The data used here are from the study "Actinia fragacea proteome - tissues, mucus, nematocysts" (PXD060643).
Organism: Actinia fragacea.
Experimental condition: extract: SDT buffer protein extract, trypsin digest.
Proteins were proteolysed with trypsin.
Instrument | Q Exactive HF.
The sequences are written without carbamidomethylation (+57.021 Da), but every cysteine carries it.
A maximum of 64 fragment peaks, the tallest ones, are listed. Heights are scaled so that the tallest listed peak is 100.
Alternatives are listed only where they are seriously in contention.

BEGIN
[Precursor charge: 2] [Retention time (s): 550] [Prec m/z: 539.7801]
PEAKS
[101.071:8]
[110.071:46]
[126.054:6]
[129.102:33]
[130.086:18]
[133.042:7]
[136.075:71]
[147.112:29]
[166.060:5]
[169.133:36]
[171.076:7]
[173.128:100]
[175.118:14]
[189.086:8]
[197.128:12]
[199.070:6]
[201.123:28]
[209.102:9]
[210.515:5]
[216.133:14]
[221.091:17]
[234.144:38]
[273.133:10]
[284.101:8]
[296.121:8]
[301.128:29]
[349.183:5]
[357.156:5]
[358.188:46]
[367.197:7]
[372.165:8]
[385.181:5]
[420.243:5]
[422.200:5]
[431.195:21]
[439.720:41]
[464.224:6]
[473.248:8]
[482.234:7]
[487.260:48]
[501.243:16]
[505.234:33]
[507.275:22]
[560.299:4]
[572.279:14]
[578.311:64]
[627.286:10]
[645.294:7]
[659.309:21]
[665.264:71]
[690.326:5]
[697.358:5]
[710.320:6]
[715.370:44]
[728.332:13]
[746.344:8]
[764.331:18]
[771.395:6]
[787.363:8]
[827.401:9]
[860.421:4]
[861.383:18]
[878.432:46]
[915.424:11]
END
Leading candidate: SIYHASSVSK
Certainty: near certain
Modified residues: none
Calculated mass: 1077.5455 Da
Error: +0.2 ppm
Explained intensity: 68%
Backbone bonds with an ion: 8 of 9
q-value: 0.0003
Measured neutral mass: 1077.546 Da
Matched peaks:
147.112 → y(1)
234.144 → y(2)
420.243 → y(4)
507.275 → y(5)
578.311 → y(6)
715.370 → y(7)
358.188 → y(7)++
878.432 → y(8)
439.720 → y(8)++
201.123 → b(2)
501.243 → b(4)
572.279 → b(5)
659.309 → b(6)
746.344 → b(7)
129.102 → y(1)-H2O
130.086 → y(1)-NH3
216.133 → y(2)-H2O
560.299 → y(6)-H2O
697.358 → y(7)-H2O
349.183 → y(7)-H2O++
860.421 → y(8)-H2O
487.260 → y(9)-H2O++
728.332 → b(7)-H2O
827.401 → b(8)-H2O
173.128 → a(2)
473.248 → a(4)
209.102 → int. HA
273.133 → int. YH-CO
301.128 → int. YH
372.165 → int. YHA
110.071 → immonium H
136.075 → immonium Y